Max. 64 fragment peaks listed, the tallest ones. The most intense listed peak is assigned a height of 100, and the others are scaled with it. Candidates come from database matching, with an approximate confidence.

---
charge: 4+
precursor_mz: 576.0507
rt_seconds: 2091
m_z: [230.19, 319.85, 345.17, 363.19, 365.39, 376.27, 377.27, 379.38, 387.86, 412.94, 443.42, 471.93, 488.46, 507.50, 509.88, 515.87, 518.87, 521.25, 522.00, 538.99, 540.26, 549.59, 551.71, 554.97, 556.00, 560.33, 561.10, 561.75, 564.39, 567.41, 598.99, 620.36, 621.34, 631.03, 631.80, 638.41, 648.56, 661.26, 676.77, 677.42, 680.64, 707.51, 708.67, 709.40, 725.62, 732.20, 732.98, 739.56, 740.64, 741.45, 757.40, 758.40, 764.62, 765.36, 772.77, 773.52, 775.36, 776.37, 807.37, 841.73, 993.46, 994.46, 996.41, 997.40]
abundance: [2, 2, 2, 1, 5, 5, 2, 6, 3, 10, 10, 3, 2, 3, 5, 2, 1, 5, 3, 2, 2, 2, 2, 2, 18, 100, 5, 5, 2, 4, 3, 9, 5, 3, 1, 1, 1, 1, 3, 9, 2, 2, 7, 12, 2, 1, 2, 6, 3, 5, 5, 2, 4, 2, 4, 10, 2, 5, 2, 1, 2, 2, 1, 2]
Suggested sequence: [+229.1629]-YQVHQGVC[+57.0215]M[+15.9949]EVSPLRPR [almost certain, 99%]
PTMs: a TMT 6/10/11-plex tag on the N-terminus, carbamidomethylation on C8 and oxidation on M9
Chemical formula: C96[13C]4H162N29[15N]O28S2
Theoretical neutral mass: 2300.1721 Da
Precursor error: +0.7 ppm
Intensity explained: 15%
Bonds covered: 6 of 16
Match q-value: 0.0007
Protein match: rRNA methyltransferase 1, mitochondrial (MRM1, Q6IN84)
Protein positions: 113-129
Neutral mass: 2300.174 Da
Stretches of unproven order: Y1-Q2, G6-E10, V11-R15, P16-R17
Interpreted peaks: 412.94 = y(7)²⁺, 521.25 = b(2), 620.36 = b(3), 757.40 = b(4), 443.42 = b(5)²⁺, 677.42 = b(15)³⁺, 758.40 = b(4) isotope

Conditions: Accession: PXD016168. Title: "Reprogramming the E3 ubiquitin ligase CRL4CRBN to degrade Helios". The origin of the sample is Homo sapiens. For digestion, trypsin was used. Acquisition details: instrument Orbitrap Fusion Lumos, fragmentation CID. Fragment masses are of low resolution, good to about 0.5 m/z.